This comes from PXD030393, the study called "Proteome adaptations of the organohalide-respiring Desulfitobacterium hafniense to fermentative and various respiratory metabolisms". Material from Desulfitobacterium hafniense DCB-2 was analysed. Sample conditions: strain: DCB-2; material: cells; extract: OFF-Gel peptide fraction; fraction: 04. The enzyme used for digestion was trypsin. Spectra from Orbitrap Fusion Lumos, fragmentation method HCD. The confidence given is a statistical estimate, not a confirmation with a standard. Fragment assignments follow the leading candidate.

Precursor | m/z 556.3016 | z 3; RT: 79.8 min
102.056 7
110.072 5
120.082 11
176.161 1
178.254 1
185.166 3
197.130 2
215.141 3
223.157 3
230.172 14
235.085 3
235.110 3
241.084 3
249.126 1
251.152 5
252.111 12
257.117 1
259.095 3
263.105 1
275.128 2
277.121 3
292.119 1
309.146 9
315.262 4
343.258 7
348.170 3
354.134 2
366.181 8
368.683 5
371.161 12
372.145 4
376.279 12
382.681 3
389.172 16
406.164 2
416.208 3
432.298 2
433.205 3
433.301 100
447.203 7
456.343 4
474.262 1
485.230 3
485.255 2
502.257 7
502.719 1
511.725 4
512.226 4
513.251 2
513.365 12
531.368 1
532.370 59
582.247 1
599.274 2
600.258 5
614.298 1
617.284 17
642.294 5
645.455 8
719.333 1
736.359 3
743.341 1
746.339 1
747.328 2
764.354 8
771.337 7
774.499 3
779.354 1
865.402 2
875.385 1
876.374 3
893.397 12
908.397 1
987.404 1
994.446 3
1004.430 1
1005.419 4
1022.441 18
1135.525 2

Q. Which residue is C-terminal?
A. Lysine, i.e. K.

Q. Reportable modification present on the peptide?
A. Yes, this peptide has a TMT 6/10/11-plex tag on K12.

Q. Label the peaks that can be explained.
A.
y1: 376.279
y2: 433.301
y3: 532.370
y4: 645.455
y5: 774.499
b2: 252.111
b3: 389.172
b4: 502.257
b5: 617.284
b5++: 309.146
b6: 764.354
b6++: 382.681
b7: 893.397
b7++: 447.203
b8: 1022.441
b8++: 511.725
b9: 1135.525
b2-NH3: 235.085
b3-H2O: 371.161
b3-NH3: 372.145
b4-NH3: 485.230
b5-H2O: 599.274
b5-NH3: 600.258
b6-H2O: 746.339
b6-NH3: 747.328
b7-H2O: 875.385
b7-NH3: 876.374
b8-H2O: 1004.430
b8-NH3: 1005.419
b8-H2O++: 502.719
a4: 474.262
a6: 736.359
a7: 865.402
a8: 994.446
int. HL-CO: 223.157
int. DF-CO: 235.110
int. EE-H2O: 241.084
int. FE-CO: 249.126
int. HL: 251.152
int. EE: 259.095
int. DF: 263.105
int. HH: 275.128
int. FE: 277.121
int. HLD: 366.181
int. FEE: 406.164
int. HLDF: 513.251
immonium E: 102.056
immonium H: 110.072
immonium F: 120.082
whole tag: 230.172
b8++ isotope: 512.226

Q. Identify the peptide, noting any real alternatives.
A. NHHLDFEEIVGK(+229.16), confident, 99%

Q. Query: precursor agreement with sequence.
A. With a calculated m/z of 556.2965, the error comes to +9.1 ppm.

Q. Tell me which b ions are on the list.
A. b2, b3, b4, b5, b6, b7, b8 and b9.

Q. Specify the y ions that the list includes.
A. y1, y2, y3, y4 and y5.